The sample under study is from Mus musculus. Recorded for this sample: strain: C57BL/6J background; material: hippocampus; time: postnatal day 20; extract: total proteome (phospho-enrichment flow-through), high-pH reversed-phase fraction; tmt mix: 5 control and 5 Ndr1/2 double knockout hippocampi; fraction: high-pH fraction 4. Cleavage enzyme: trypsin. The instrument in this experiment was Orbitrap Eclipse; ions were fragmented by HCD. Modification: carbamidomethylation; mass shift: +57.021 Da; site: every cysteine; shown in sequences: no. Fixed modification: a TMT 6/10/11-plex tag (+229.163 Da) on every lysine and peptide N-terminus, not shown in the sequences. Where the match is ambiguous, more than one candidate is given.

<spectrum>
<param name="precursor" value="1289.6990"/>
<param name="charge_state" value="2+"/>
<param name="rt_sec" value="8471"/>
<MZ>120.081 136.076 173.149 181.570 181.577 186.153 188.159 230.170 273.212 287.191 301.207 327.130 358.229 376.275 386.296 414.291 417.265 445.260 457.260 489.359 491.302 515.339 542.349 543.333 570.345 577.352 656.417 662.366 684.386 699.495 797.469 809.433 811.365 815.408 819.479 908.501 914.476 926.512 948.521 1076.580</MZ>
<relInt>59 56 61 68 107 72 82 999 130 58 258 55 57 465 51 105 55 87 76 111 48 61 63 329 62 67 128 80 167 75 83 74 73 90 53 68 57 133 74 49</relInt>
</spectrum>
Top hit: AIEIYEQVGANTMDNPLLK as its M+1 isotope
Conf.: 90%
Modified residues: only the fixed ones
Formula: C109[13C]8H191N25[15N]2O35S
Order not fixed by the main ion series: V8-N15, P16-L17
Peak assignments: 376.275: y1 | 489.359: y2 | 699.495: y4 | 301.207: b1 | 414.291: b2 | 543.333: b3 | 656.417: b4 | 819.479: b5 | 948.521: b6 | 1076.580: b7 | 273.212: a1 | 386.296: a2 | 515.339: a3 | 327.130: int(DNP) | 136.076: imm Y | 230.170: intact tag